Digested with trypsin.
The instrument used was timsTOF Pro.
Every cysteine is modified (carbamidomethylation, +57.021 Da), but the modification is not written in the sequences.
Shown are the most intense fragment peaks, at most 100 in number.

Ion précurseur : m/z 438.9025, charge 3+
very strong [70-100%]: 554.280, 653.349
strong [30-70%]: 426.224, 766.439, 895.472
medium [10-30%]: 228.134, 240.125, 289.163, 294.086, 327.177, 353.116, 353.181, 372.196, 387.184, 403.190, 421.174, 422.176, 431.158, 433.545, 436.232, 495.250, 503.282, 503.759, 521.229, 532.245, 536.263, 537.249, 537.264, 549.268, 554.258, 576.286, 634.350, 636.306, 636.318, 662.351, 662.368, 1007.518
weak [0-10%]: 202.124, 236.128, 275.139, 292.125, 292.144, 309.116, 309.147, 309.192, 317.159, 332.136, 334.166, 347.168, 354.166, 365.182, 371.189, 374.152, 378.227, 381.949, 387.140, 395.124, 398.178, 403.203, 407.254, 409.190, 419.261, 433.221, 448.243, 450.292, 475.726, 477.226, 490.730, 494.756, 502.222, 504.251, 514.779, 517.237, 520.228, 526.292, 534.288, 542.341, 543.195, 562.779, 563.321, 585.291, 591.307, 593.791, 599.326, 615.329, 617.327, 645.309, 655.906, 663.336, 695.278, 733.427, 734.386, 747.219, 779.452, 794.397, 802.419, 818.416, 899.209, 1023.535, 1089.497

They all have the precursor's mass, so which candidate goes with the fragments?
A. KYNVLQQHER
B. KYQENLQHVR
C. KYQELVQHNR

C

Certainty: very strong
Annotated peaks:
y2 289.163
y3 426.224
y4 554.280
y5 653.349
y5(2+) 327.177
y6 766.439
y7 895.472
y7(2+) 448.243
y8 1023.535
b4 549.268
b4(2+) 275.139
b5 662.351
y3-NH3 409.190
y4-NH3 537.249
y5-NH3 636.318
y8-NH3(2+) 503.759
y9-NH3(2+) 585.291
b3-NH3 403.203
b4-NH3 532.245
b7-H2O(2+) 436.232
p-NH3(3+) 433.221
VQ internal 228.134
YQE internal 421.174